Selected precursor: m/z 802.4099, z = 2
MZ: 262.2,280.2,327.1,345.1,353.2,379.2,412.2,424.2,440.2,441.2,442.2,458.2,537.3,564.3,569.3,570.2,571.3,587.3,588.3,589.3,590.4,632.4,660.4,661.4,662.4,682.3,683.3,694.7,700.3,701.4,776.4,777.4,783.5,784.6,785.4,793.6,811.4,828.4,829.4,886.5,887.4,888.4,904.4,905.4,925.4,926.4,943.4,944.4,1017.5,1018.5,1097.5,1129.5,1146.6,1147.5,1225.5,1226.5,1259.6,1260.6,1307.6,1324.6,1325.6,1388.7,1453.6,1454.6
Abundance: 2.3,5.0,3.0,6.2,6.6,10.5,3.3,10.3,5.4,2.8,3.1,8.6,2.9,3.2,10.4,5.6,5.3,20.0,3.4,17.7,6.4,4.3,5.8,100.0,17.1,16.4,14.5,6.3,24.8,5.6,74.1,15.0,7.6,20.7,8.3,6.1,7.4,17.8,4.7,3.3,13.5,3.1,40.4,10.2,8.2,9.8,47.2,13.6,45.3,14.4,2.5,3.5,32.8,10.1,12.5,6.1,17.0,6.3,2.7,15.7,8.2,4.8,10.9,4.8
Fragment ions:
661.4 → y6+
776.4 → y7+
943.4 → b8+
1017.5 → y9+
904.4 → y8+
1146.6 → y10+
700.3 → b6+
587.3 → b5+
828.4 → b7+
662.4 → y6+ M+1
1259.6 → y11+
682.3 → b6-H2O+
1324.6 → b12+
777.4 → y7+ M+1
1018.5 → y9+ M+1
944.4 → b8+ M+1
887.4 → y8-NH3+
1225.5 → b11+
1453.6 → b13+
379.2 → y3+
569.3 → b5-H2O+
905.4 → y8+ M+1
1147.5 → y10+ M+1
926.4 → b8-NH3+
458.2 → b4+
1325.6 → b12+ M+1
925.4 → b8-H2O+
811.4 → b7-NH3+
1260.6 → y11+ M+1
345.1 → b3+
1226.5 → b11+ M+1
793.6 → precursor-H2O++
701.4 → b6+ M+1
440.2 → b4-H2O+
280.2 → y2+
1388.7 → y12+
1454.6 → b13+ M+1
829.4 → b7+ M+1
1129.5 → y10-NH3+
588.3 → b5+ M+1
886.5 → y8-H2O+
564.3 → y5+
888.4 → y8-NH3+ M+1
327.1 → b3-H2O+
1307.6 → b12-NH3+
1097.5 → b10+
262.2 → y2-H2O+
Best candidate: NTELELQDPGQVEK(+4)
Posterior probability: 99%
Chemical formula: C67H106[2H]4N18O27
Theoretical neutral mass: 1602.8039 Da
Matched intensity: 84%
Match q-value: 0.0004
Organism: Homo sapiens
Measured neutral mass: 1602.805 Da
Order not fixed by the main ion series: N1-T2

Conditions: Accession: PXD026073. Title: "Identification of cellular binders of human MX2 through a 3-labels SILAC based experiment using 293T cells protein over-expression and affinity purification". The sample comes from Homo sapiens. Recorded for this sample: strain: 293T; material: cell lysate; extract: streptavidin affinity purification. The peptides result from digestion with trypsin. Acquisition was done on LTQ Orbitrap Velos. Fragment tolerance: 0.5 m/z.